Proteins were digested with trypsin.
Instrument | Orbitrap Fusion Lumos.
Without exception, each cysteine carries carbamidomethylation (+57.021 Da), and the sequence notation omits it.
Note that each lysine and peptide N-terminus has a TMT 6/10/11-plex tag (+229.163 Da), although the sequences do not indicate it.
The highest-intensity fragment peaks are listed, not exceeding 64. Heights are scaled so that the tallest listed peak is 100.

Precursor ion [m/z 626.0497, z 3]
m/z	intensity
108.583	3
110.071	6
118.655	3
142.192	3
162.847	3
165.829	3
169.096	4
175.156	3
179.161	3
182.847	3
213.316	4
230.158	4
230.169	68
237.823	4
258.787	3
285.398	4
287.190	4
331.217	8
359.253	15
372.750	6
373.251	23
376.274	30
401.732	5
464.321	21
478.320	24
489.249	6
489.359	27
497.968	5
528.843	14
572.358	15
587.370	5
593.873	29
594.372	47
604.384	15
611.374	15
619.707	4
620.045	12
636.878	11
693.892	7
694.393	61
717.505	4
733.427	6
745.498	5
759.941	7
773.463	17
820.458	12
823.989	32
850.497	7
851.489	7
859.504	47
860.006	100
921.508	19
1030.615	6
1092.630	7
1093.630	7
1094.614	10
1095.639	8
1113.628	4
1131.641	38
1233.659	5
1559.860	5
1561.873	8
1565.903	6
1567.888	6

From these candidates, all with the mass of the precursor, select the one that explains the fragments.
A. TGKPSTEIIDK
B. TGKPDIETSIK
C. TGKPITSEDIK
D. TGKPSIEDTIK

Answer: C

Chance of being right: 99%
Fragment ions: 230.169 = intact tag, 694.393 = b9++, 1131.641 = y8+, 376.274 = y1+, 489.359 = y2+, 478.320 = b5++, 373.251 = b3++, 921.508 = y6+, 773.463 = y10++, 604.384 = y3+, 572.358 = b7++, 528.843 = b6++, 620.045 = p-H2O+++, 820.458 = y5+, 636.878 = b8++, 331.217 = b1+, 733.427 = y4+, 745.498 = b3+, 401.732 = y5-H2O++, 717.505 = a3+, 1113.628 = y8-H2O+